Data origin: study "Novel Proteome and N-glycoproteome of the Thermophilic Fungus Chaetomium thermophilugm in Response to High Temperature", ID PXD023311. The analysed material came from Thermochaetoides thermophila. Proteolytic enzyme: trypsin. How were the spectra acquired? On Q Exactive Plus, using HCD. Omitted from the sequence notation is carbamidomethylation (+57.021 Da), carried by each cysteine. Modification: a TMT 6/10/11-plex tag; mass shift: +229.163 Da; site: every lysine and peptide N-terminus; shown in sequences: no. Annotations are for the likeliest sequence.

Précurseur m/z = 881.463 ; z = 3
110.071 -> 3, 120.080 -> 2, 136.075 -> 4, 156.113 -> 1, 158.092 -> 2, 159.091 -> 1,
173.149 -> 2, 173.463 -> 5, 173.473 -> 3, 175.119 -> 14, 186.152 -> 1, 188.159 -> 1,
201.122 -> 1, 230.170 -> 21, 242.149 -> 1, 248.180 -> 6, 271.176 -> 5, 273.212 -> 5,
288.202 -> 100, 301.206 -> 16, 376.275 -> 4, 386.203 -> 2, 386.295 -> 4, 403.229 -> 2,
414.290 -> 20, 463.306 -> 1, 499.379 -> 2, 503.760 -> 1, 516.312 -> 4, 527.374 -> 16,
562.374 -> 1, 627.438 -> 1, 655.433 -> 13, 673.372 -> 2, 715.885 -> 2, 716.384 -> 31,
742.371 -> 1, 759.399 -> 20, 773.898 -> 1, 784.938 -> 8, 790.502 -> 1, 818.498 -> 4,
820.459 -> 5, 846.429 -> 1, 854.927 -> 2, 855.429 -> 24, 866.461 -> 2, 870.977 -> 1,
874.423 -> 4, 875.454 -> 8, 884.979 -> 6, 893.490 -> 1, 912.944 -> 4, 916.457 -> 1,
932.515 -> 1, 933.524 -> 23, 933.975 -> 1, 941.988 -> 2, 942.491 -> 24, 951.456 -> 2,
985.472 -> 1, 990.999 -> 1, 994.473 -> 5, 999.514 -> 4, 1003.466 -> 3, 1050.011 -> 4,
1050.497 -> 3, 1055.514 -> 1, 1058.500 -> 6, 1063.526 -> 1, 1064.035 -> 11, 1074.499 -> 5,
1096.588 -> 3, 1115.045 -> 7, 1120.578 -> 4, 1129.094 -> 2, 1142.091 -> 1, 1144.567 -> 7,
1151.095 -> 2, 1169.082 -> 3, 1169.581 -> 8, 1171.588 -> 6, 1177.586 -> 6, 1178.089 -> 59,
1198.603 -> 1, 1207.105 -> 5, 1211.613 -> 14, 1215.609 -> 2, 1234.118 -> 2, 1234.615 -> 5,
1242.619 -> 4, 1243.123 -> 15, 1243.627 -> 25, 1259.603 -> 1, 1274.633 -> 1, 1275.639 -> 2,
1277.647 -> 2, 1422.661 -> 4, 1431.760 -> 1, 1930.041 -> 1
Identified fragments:
136.075	imm Y
158.092	y1-NH3
175.119	y1
230.170	cleaved tag
242.149	int(IQ)
271.176	y2-NH3
273.212	a1
288.202	y2
301.206	b1
386.203	y3-NH3
386.295	a2
403.229	y3
414.290	b2
499.379	a3
516.312	y4
527.374	b3
627.438	a4
655.433	b4
673.372	int(DKAE)
716.384	y10²⁺
742.371	y6-NH3
759.399	y6
773.898	y11²⁺
784.938	b9²⁺
790.502	a5
818.498	b5
820.459	b10²⁺
846.429	y12-H2O²⁺
855.429	y12²⁺
874.423	y7
875.454	p-H2O³⁺
884.979	b11²⁺
912.944	y13²⁺
933.524	b6
933.975	b12-NH3²⁺
942.491	b12²⁺
990.999	b13-NH3²⁺
994.473	y14²⁺
999.514	b13²⁺
1003.466	y8
1055.514	b14-NH3²⁺
1058.500	y15²⁺
1064.035	b14²⁺
1074.499	y9
1096.588	b7
1115.045	y16²⁺
1120.578	b15²⁺
1169.082	b16-H2O²⁺
1169.581	b16-NH3²⁺
1171.588	y17²⁺
1178.089	b16²⁺
1211.613	b8
1431.760	y10
Top hit: ALIQYDYDKAEDNEIDLR, firm
PTMs: only the fixed ones
Formula: C111[13C]8H186N26[15N]2O39
Calculated monoisotopic mass: 2641.3641 Da
Bonds covered: 17 of 17
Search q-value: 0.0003
Protein match: Putative actin binding protein (CTHT_0059400, G0SER2)
Protein's organism: Chaetomium thermophilum
Measured neutral mass: 2641.367 Da